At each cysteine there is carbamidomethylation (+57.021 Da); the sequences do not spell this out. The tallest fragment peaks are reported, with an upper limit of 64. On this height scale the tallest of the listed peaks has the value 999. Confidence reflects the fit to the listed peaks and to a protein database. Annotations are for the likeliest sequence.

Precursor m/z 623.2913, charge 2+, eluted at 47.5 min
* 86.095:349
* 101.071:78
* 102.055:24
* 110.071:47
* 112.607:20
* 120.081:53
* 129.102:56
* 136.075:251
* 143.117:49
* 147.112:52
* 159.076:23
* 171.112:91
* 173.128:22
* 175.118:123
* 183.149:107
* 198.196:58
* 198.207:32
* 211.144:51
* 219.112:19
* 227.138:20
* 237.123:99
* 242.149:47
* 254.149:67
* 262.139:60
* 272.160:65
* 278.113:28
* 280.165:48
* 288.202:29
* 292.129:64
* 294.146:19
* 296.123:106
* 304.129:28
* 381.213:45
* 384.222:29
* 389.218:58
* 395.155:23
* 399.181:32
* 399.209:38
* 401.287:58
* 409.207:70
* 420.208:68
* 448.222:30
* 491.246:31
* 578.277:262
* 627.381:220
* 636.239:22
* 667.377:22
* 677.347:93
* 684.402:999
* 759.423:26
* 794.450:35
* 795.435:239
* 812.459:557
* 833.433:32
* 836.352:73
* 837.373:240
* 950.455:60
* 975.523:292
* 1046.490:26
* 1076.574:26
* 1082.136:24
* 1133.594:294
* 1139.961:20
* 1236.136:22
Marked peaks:
y1: 147.112
y2: 262.139
y4: 420.208
y5: 491.246
y6: 578.277
y7: 677.347
y8: 837.373
y9: 950.455
b3: 296.123
b4: 409.207
y1-18: 129.102
b3-18: 278.113
a4: 381.213
imm. L/I: 86.095
imm. Q: 101.071
Ranking:
  (pyro)-QSPLCVSASADK 99%
Calculated monoisotopic mass: 1244.5707 Da; Mass error: -2.1 ppm; Matched intensity: 26%; Cleavages seen: 8 of 11; Protein match: WD-repeat protein, putative (A0A3Q0KHR2); Species: Schistosoma mansoni; Order taken from the database: Q1-P3, S9-A10
Probably co-isolated: IGTYQGPELIR, charge 2, m/z 623.84; its peaks: b2 171.112, y1 175.118, b3 272.160, y2 288.202, y3 401.287, y5 627.381, y6 684.402, y7 812.459, y8 975.523, y9 1076.574, y10 1133.594

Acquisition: Derived from Schistosoma mansoni. Recorded for this sample: material: esophageal fragment of adult worm; time: adult, 45 days after mouse infection. Digest: trypsin. Acquisition was done on Q Exactive HF.